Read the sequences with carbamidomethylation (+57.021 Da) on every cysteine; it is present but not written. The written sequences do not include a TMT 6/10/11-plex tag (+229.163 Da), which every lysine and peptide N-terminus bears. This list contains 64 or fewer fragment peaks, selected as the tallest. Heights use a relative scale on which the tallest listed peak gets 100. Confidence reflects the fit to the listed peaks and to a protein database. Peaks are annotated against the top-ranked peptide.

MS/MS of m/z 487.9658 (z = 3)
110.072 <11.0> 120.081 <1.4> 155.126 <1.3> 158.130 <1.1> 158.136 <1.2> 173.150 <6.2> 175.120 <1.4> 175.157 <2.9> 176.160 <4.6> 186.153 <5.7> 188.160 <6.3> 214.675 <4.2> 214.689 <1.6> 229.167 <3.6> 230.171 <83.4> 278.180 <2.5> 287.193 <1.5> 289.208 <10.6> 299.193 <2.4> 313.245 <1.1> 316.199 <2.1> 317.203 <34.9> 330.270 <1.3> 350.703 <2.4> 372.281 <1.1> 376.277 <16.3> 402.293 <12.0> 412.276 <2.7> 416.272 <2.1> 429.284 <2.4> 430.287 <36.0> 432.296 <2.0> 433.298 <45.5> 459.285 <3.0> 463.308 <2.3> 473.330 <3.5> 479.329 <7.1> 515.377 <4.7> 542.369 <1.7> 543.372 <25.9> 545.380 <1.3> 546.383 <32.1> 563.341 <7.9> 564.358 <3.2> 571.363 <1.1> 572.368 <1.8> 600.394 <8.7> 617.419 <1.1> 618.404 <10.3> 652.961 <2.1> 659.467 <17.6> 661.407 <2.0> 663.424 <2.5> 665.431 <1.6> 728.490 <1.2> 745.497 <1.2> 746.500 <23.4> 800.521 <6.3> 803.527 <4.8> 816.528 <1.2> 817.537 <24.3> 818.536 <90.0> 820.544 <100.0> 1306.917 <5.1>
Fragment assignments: 376.277 = y1 +K, 463.308 = y2 +S, 564.358 = y3 +T, 663.424 = y4 +V, 317.203 = b1 +S, 416.272 = b2 +V, 563.341 = b3 +F, 350.703 = b4^2 +H, 289.208 = a1, 110.072 = imm(H), 120.081 = imm(F), 230.171 = cleaved tag
Proposed peptide: SVFHVVTSK
ID confidence: very likely
Modifications: only the fixed ones
Monoisotopic mass: 1460.8757 Da
Error: -0.1 ppm
Intensity explained: 25%
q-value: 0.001
Protein's organism: Homo sapiens
Observed mass: 1460.876 Da

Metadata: The analysed material came from Homo sapiens. Recorded for this sample: strain: iPSC line with NKX2-1 GFP and SFTPC tdTomato reporters; material: iPSC-derived alveolar epithelial type 2 cells; genotype: doxycycline-inducible KRAS G12D in AAVS1; extract: whole proteome; tmt mix: doxycycline vs vehicle. The proteins were cleaved with trypsin. Instrument for these spectra: Q Exactive HF-X. Multiply charged fragments may be listed at their singly charged m/z, since the data were charge-deconvoluted.